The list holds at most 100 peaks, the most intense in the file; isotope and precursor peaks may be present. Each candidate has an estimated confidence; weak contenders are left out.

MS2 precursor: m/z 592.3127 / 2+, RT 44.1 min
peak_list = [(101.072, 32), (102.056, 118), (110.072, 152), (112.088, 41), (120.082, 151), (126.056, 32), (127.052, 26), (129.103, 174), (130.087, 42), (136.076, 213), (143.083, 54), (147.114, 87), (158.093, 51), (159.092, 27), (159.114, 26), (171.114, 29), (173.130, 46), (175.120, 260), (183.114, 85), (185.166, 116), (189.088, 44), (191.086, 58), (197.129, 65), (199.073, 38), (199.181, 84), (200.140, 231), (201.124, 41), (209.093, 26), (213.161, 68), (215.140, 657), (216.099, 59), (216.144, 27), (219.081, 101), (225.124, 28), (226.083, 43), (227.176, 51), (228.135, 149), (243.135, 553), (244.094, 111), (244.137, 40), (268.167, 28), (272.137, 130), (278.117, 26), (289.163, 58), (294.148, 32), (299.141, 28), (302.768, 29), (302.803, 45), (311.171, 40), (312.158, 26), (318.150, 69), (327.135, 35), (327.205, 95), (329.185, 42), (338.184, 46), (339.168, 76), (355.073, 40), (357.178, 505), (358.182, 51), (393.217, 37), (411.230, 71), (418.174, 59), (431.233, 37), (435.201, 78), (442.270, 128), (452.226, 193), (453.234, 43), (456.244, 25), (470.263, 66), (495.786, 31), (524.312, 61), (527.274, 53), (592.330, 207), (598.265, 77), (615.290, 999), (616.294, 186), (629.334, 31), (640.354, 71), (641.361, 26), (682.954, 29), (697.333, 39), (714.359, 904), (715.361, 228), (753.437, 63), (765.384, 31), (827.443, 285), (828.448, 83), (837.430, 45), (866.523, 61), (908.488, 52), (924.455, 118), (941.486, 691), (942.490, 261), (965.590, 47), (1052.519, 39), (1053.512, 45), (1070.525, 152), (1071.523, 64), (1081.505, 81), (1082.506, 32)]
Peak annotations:
m/z 175.120: y1 +R
m/z 289.163: y2 +N
m/z 452.226: y3 +Y
m/z 615.290: y4 +Y
m/z 714.359: y5 +V
m/z 827.443: y6 +L
m/z 941.486: y7 +N
m/z 1070.525: y8 +E
m/z 243.135: b2 +LE
m/z 357.178: b3 +N
m/z 470.263: b4 +L
m/z 158.093: y1-17
m/z 272.137: y2-17
m/z 435.201: y3-17
m/z 598.265: y4-17
m/z 697.333: y5-17
m/z 924.455: y7-17
m/z 1052.519: y8-18
m/z 1053.512: y8-17
m/z 225.124: b2-18
m/z 339.168: b3-18
m/z 215.140: a2
m/z 329.185: a3
m/z 442.270: a4
m/z 185.166: int. LV-28
m/z 200.140: int. NL-28
m/z 213.161: int. LV
m/z 216.099: int. EN-28
m/z 226.083: int. EN-18
m/z 228.135: int. NL
m/z 244.094: int. EN
m/z 278.117: int. YN
m/z 299.141: int. YY-28
m/z 327.135: int. YY
m/z 327.205: int. NLV
m/z 456.244: int. ENLV
m/z 102.056: imm(E)
m/z 112.088: imm(R-17)
m/z 136.076: imm(Y)
m/z 216.144: a2+i
m/z 244.137: b2+i
m/z 358.182: b3+i
m/z 616.294: y4+i
m/z 715.361: y5+i
m/z 828.448: y6+i
m/z 942.490: y7+i
m/z 1071.523: y8+i
Best candidate: LENLVYYNR (confident, 99%)
Mods: none | Formula: C54H82N14O16 | Theoretical neutral mass: 1182.6033 Da | Precursor mass error: +6.4 ppm | Intensity explained: 74% | Bonds covered: 8 of 8 | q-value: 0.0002 | Residues whose order the peaks leave open: none
Likely interfering peptide: SMVLLLHSQR/2 at m/z 592.34, with b2 219.081, b3 318.150, b4 431.233, y5 640.354, y6 753.437, y7 866.523, y8 965.590

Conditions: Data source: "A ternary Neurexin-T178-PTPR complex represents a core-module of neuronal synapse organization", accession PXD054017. The study's record names Mus musculus and Rattus norvegicus. The enzyme used for digestion was trypsin. Fragment ions were generated by HCD.